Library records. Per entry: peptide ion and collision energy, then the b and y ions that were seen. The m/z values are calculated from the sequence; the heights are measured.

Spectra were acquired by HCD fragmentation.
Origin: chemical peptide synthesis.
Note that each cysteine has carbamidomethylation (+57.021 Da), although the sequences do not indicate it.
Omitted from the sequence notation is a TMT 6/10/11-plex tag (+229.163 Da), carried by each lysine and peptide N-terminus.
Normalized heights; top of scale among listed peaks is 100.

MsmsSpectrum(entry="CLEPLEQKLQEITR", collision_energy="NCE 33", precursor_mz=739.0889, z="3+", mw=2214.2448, ions={792.470: (100, "y11^2+"), 632.328: (97, "b3"), 622.880: (75, "y8^2+"), 175.119: (68, "y1"), 914.008: (64, "b11^2+"), 728.915: (47, "b8^2+"), 390.201: (43, "b1"), 389.251: (39, "y3"), 785.457: (31, "b9^2+"), 1021.074: (27, "b13^2+"), 913.533: (25, "y13^2+"), 503.285: (24, "b2"), 849.487: (22, "b10^2+"), 971.507: (21, "b6"), 856.991: (17, "y12^2+"), 970.550: (15, "b12^2+"), 687.401: (14, "y9^2+"), 759.436: (14, "y6"), 276.167: (13, "y2"), 646.352: (12, "y5"), 842.464: (11, "b5"), 518.293: (10, "y4"), 558.851: (8, "y7^2+")})

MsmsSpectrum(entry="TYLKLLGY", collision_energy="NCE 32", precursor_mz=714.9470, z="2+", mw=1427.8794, ions={595.899: (100, "b6^2+"), 539.357: (75, "b5^2+"), 482.815: (40, "b4^2+"), 624.410: (40, "b7^2+"), 331.218: (18, "b1"), 494.281: (14, "b2"), 607.365: (13, "b3"), 1098.676: (12, "y7"), 822.529: (10, "y5"), 935.613: (8, "y6"), 182.081: (2, "y1"), 239.103: (2, "y2"), 964.623: (2, "b4"), 1077.707: (1, "b5")})

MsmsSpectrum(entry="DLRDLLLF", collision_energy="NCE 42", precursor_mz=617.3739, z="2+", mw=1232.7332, ions={365.208: (100, "b4^2+"), 889.551: (48, "y7"), 345.197: (44, "b1"), 421.750: (38, "b5^2+"), 478.292: (34, "b6^2+"), 166.086: (17, "y1"), 279.170: (14, "y2"), 534.834: (11, "b7^2+"), 458.281: (10, "b2"), 729.409: (9, "b4"), 842.493: (7, "b5"), 955.577: (7, "b6"), 614.382: (4, "b3")})

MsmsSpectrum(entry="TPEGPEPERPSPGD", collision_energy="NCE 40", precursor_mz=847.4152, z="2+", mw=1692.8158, ions={331.218: (100, "b1"), 288.119: (58, "y3"), 854.400: (52, "y8"), 1363.612: (39, "y13"), 1137.517: (36, "y11"), 840.430: (24, "b6"), 557.313: (22, "b3"), 628.305: (21, "y6"), 614.335: (14, "b4"), 472.204: (12, "y5"), 1080.496: (9, "y10"), 611.817: (8, "b9^2+"), 375.151: (6, "y4"), 1266.560: (6, "y12"), 1066.525: (4, "b8"), 703.859: (2, "b11^2+"), 711.387: (2, "b5"), 780.896: (2, "b13^2+"), 983.443: (2, "y9"), 191.066: (1, "y2"), 569.262: (1, "y11^2+"), 682.310: (1, "y13^2+"), 757.348: (1, "y7")})

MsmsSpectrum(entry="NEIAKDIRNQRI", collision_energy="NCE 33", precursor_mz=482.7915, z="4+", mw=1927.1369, ions={400.248: (100, "y6^2+"), 565.335: (98, "b6^2+"), 343.706: (52, "y5^2+"), 344.213: (11, "b1"), 473.256: (4, "b2"), 507.821: (2, "b5^2+"), 530.305: (2, "y4"), 586.340: (2, "b3"), 485.970: (1, "y10^3+"), 547.654: (1, "b10^3+")})

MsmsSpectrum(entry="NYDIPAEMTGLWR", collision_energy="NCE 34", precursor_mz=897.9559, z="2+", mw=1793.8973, ions={622.303: (100, "b3"), 1060.524: (48, "y9"), 1173.609: (43, "y10"), 735.387: (41, "b4"), 344.213: (20, "b1"), 175.119: (16, "y1"), 763.392: (13, "y6"), 507.276: (11, "b2"), 1032.520: (10, "b7"), 1288.635: (9, "y11"), 1451.699: (7, "y12"), 903.477: (5, "b6"), 1321.630: (5, "b10"), 1434.714: (5, "b11"), 531.304: (4, "y4"), 963.472: (4, "y8"), 361.198: (3, "y2"), 632.352: (3, "y5"), 1163.560: (3, "b8"), 832.440: (2, "b5"), 892.435: (2, "y7"), 1620.793: (2, "b12"), 1264.608: (1, "b9")})

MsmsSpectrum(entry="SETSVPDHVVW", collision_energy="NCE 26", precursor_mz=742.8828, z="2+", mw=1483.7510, ions={591.304: (100, "b9^2+"), 541.769: (94, "b8^2+"), 640.838: (89, "b10^2+"), 733.393: (29, "b5"), 945.473: (20, "b7"), 752.373: (6, "y6"), 1082.532: (6, "b8"), 634.325: (3, "b4"), 304.166: (2, "y2"), 540.293: (2, "y4"), 1181.600: (2, "b9"), 205.097: (1, "y1")})

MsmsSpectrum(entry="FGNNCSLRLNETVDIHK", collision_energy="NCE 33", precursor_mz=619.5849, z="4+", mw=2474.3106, ions={257.171: (100, "y2^2+"), 376.276: (96, "y1"), 925.457: (63, "b14^2+"), 513.335: (61, "y2"), 767.885: (25, "b11^2+"), 313.713: (23, "y3^2+"), 741.446: (14, "y4"), 818.409: (14, "b12^2+"), 548.303: (10, "b3"), 703.364: (10, "b10^2+"), 589.801: (9, "b8^2+"), 626.419: (8, "y3"), 662.346: (8, "b4"), 377.239: (7, "b1"), 867.943: (6, "b13^2+"), 371.226: (5, "y4^2+"), 434.260: (5, "b2"), 909.409: (4, "b6"), 1022.493: (4, "b7"), 981.999: (3, "b15^2+"), 646.343: (2, "b9^2+"), 840.514: (2, "y5"), 1050.528: (2, "b16^2+")})

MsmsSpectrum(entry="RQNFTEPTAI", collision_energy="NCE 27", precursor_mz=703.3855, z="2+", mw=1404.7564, ions={637.838: (100, "b9^2+"), 503.269: (70, "b6^2+"), 602.320: (58, "b8^2+"), 401.239: (53, "y4"), 1005.531: (27, "b6"), 551.796: (20, "b7^2+"), 203.139: (10, "y2"), 438.748: (6, "b5^2+"), 876.489: (4, "b5"), 132.102: (3, "y1"), 304.187: (3, "y3"), 386.271: (3, "b1"), 530.282: (3, "y5"), 628.373: (3, "b3"), 775.441: (3, "b4"), 514.330: (2, "b2"), 1203.632: (2, "b8"), 1274.669: (2, "b9")})